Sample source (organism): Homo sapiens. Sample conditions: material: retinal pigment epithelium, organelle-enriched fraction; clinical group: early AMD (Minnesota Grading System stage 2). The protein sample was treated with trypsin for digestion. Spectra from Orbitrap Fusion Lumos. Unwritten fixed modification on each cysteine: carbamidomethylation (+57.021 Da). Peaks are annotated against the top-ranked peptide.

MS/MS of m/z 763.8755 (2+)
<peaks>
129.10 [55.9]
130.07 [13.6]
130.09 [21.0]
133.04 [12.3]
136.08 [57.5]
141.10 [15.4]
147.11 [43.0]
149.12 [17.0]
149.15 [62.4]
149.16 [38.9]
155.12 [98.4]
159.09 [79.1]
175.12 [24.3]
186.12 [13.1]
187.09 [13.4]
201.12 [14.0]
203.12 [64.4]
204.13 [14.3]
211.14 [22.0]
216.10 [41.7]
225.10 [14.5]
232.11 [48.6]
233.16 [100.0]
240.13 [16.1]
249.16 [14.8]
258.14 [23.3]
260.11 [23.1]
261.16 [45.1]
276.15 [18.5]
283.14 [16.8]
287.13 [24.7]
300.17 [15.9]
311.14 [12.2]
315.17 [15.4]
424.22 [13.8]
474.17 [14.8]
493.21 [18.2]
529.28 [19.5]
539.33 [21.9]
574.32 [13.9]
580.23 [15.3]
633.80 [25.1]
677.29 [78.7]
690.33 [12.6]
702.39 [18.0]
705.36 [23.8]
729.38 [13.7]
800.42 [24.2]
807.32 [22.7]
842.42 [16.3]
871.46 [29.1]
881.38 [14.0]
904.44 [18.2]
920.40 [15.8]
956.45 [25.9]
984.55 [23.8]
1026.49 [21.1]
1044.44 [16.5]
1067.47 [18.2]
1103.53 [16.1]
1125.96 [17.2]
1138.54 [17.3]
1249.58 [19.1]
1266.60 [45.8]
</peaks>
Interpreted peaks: 129.10 is y_1-H2O; 130.09 is y_1-NH3; 136.08 is imm Y; 147.11 is y_1; 233.16 is a_2; 258.14 is y_2-H2O; 261.16 is b_2; 276.15 is y_2; 424.22 is b_3; 574.32 is y_5; 633.80 is y_10^2+; 705.36 is y_6; 842.42 is y_7; 956.45 is y_8; 1067.47 is b_8; 1103.53 is y_9; 1249.58 is y_10-NH3; 1266.60 is y_10
Suggested sequence: FIYFNHMNLAEK
Probability: 99%
Alternative assignments: none close
Precursor mass error: -1.5 ppm; Matched intensity: 33%; Backbone bonds with an ion: 9 of 11; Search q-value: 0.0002; Protein: Vacuolar fusion protein CCZ1 homolog (CCZ1, P86791); Taxon: Homo sapiens; Neutral mass: 1525.736 Da